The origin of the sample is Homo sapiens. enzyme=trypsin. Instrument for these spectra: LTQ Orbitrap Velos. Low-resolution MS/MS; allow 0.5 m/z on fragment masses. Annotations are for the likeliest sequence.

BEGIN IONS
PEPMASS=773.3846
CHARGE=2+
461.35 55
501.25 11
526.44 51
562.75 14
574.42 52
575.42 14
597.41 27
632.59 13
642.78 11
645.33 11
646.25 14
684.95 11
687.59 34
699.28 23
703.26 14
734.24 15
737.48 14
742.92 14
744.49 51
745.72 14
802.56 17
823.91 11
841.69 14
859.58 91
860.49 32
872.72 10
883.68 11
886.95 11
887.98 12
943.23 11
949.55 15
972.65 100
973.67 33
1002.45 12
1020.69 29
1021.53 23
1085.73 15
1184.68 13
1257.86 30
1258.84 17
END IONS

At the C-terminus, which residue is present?
It is arginine (R).

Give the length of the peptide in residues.
Length: 13 residues.

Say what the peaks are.
461.35 → b4
526.44 → y4
574.42 → b5
575.42 → b5 isotope
597.41 → y5
687.59 → b6
703.26 → y12++
744.49 → y6
802.56 → b7
859.58 → y7
860.49 → y7 isotope
949.55 → b8
972.65 → y8
973.67 → y8 isotope
1020.69 → b9
1021.53 → b9 isotope
1085.73 → y9
1257.86 → y11
1258.84 → y11 isotope

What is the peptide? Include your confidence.
* (ac)-VFGDILDFAYTSR | 0.90

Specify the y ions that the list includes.
y4, y5, y6, y7, y8, y9, y11 and y12.

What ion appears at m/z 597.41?
You are looking at y5 at m/z 597.41, which corresponds to the last 5 residues (AYTSR), charge 1+.